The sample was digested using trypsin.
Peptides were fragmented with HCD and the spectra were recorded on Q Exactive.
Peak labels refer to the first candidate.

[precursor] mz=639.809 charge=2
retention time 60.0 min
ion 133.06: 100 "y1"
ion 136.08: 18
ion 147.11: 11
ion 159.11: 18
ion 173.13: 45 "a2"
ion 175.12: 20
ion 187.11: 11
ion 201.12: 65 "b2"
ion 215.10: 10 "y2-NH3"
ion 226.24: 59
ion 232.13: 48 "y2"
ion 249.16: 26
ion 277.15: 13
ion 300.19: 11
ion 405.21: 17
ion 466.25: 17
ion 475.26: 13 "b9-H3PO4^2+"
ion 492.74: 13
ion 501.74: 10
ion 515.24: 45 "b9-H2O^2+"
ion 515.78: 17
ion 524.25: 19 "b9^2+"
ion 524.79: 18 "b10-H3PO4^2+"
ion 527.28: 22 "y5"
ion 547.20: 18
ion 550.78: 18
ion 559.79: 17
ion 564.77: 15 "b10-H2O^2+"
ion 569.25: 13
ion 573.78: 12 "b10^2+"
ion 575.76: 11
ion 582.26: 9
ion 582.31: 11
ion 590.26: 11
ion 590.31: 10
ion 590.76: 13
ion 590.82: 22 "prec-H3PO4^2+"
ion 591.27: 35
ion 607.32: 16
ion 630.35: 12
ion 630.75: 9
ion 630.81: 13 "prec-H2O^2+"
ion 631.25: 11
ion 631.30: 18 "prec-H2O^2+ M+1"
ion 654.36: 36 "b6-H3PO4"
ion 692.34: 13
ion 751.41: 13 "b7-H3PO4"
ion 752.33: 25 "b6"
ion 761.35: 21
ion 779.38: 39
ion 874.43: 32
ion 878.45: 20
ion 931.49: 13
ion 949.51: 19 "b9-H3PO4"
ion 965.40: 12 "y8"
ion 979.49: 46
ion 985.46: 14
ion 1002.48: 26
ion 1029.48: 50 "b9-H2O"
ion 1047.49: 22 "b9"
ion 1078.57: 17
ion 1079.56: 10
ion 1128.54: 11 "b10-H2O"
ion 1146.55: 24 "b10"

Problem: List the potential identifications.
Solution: LSLDRS(+79.97)PPTVN
Confidence: 99%